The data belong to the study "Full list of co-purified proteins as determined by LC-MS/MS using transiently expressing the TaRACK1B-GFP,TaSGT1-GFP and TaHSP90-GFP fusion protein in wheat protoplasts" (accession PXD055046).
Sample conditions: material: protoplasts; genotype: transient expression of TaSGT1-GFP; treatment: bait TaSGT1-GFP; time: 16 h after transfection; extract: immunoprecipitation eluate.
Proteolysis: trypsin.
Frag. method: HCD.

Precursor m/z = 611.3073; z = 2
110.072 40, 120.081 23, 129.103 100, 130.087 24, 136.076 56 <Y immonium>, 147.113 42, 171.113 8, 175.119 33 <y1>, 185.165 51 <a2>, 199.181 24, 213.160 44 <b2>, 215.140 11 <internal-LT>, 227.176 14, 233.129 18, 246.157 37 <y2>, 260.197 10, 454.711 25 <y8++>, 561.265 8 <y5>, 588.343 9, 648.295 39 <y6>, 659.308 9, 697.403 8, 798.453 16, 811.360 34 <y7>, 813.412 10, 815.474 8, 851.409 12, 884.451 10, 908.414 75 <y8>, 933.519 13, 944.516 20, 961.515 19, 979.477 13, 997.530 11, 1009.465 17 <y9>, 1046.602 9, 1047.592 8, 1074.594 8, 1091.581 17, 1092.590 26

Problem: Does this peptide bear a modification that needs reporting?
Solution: No reportable modification.

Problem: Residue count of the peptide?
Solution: 11 residues in total.

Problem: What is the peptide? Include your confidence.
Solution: VLTPYSAEDAR
Est. probability: 99%

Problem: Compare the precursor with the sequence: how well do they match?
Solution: Referenced to the computed m/z of 611.3091, the error is -3.0 ppm.

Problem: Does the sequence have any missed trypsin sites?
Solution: It has none.